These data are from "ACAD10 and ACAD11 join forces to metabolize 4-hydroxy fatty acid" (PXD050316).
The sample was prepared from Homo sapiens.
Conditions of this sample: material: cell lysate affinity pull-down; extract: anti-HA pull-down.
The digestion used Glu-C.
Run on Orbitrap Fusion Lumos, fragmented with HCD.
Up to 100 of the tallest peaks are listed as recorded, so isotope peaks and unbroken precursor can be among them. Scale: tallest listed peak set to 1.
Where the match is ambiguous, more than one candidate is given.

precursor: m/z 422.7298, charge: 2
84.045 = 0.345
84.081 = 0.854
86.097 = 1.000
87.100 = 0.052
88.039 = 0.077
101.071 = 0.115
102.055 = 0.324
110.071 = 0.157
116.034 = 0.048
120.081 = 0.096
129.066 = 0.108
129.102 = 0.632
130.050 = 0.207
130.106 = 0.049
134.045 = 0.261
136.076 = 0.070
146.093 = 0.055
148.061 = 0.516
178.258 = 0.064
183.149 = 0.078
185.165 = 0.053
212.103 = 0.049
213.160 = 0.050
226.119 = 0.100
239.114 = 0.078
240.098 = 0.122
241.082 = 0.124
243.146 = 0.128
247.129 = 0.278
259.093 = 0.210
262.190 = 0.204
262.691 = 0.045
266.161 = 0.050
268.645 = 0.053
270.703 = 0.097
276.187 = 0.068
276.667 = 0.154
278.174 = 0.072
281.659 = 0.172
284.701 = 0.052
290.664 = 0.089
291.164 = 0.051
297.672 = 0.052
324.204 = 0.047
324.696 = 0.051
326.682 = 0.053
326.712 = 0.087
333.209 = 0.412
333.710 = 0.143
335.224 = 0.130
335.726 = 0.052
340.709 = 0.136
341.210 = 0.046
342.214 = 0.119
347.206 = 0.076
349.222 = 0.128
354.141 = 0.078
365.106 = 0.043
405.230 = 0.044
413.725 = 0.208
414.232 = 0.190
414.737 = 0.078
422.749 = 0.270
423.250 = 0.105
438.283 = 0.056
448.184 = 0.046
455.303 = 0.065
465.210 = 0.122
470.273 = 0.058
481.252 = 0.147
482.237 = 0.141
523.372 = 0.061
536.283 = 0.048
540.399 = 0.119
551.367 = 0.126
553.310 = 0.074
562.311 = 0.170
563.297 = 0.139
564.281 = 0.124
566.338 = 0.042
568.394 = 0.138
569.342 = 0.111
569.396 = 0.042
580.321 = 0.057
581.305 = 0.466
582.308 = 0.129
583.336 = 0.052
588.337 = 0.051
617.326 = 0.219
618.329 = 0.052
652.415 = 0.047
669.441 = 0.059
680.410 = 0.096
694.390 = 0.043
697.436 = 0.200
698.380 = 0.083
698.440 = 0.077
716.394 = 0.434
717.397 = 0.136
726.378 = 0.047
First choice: QQNKVLD [98%]
Formula: C35H61N11O13
Calculated monoisotopic mass: 843.4450 Da
Error: +0.0 ppm
Share of listed intensity explained: 40%
Neutral mass: 843.445 Da
Order taken from the database: N3-V5
Annotation:
86.097 imm. L/I
84.081 imm. K-NH3
581.305 b5-NH3+
716.394 y6+
84.045 imm. Q-NH3
247.129 y2+
134.045 y1+
413.725 parent-H2O++
481.252 b4-H2O+
482.237 b4-NH3+
717.397 y6+ isotope
582.308 b5-NH3+ isotope
240.098 b2-NH3+
342.214 int NKV
101.071 a1+
290.664 b5-H2O++
698.380 y6-H2O+
354.141 b3-NH3+
239.114 b2-H2O+
88.039 imm. D
347.206 b6-H2O++
470.273 int QNKV
580.321 b5-H2O+
87.100 imm. L/I isotope
588.337 y5+
291.164 b5-H2O++ isotope
116.034 y1-H2O+
694.390 b6-NH3+